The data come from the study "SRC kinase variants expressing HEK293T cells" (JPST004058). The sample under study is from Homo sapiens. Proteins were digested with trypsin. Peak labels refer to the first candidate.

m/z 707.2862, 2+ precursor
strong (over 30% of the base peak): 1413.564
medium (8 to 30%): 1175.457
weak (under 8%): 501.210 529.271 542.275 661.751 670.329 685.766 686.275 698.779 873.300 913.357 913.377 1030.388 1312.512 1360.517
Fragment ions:
542.275  y4
670.329  y5 +Q
913.357  y6 +Y[+79.9663]
1175.457  y8 +FD
1312.512  y9 +H
501.210  b4
698.779  prec-NH3++
1413.564  prec
Assignment: THFDY[+79.9663]QFGYR
Confidence: very strong, 99%
Modified residues: phosphorylation on Y5
Elemental formula: C63H81N16O20P
Error: +2.0 ppm
Explained intensity: 92%
Cleavages seen: 5 of 9
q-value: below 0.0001
Source protein: La-related protein 1 (LARP1, Q6PKG0)
Location: 357-366
Species: Homo sapiens
Neutral mass: 1412.558 Da